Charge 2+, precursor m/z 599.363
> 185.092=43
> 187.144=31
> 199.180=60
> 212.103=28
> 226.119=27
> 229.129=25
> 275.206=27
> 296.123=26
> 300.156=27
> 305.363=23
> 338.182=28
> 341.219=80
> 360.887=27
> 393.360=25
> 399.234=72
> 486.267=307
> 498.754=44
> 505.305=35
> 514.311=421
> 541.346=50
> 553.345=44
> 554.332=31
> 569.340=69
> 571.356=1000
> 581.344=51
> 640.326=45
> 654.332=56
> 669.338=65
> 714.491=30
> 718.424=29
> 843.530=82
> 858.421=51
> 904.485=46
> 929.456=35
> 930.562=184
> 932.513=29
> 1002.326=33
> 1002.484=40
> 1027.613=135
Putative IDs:
  GIPSEVNLLKK: 0.99
Mods: none
Chemical formula: C54H96N14O16
Calculated mass: 1196.7129 Da
Explained intensity: 30%
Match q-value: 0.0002
Organism: Chlorobaculum tepidum
Order not shown by the fragments: G1-I2, V6-L9
Annotated peaks:
| m/z | ion |
|---|---|
| 275.206 | y2 |
| 341.219 | internal-NLL |
| 505.305 | y9-H2O²⁺ |
| 514.311 | y9²⁺ |
| 640.326 | internal-PSEVNL |
| 714.491 | y6 |
| 843.530 | y7 |
| 930.562 | y8 |
| 1027.613 | y9 |

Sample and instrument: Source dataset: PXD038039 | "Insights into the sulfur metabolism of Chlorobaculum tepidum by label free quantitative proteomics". The specimen is from Chlorobaculum tepidum TLS. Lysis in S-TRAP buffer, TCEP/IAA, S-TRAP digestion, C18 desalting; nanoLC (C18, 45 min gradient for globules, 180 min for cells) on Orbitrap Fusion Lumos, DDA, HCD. Sample conditions: material: whole cell lysate; time: 40 hours post incubation. The digest was prepared with trypsin. Fragmentation = HCD.